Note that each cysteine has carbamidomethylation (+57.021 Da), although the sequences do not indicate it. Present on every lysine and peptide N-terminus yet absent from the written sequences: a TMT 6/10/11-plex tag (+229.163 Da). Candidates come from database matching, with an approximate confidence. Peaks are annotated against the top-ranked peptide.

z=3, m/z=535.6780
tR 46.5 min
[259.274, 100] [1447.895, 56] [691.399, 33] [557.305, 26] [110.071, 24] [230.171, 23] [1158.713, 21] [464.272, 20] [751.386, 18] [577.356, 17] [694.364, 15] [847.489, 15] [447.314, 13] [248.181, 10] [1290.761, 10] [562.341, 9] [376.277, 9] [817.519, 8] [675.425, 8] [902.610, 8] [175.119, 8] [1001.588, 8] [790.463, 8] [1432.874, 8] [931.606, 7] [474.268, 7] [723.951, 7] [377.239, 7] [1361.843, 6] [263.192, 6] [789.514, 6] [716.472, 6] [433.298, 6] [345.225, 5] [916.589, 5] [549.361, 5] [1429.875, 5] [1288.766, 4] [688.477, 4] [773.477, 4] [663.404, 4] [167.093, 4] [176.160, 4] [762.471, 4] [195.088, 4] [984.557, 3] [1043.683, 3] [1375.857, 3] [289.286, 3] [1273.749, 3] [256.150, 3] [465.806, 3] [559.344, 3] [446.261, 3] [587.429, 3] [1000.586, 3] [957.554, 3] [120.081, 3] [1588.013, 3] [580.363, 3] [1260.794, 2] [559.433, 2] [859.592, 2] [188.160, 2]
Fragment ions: y1 376.277, y2 447.314, y3 562.341, y4 675.425, b1 587.429, b2 716.472, b3 817.519, b4^2 465.806, b5 1043.683, b6 1158.713, y7-H2O 1000.586, a1 559.433, a2 688.477, whole tag 230.171
Possible sequences:
1. KETLLDAK | secure, 99%
Calculated mass: 1604.0117 Da
Backbone bonds with an ion: 7 of 7
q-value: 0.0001
Protein match: Surfactin synthase subunit 2 (srfAB, Q04747)
Location: 679-686
Species: Bacillus subtilis
Observed mass: 1604.012 Da
Order not fixed by the main ion series: none
Probably co-isolated: FSINVGHM[+15.9949]EVAR, charge 3, m/z 535.62; its peaks: y1 175.119, y3 345.225, b2 464.272, y4 474.268, b3 577.356, b4 691.399, b5 790.463, b6 847.489

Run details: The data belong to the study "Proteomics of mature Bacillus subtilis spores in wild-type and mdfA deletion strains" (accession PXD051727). The origin of the sample is Bacillus subtilis PY79. Sample details: strain: PY79; material: mature spores; extract: high pH reversed-phase peptide fraction; fraction: 5. Protein digestion was performed with trypsin. Tandem mass spectra were obtained on Orbitrap Fusion.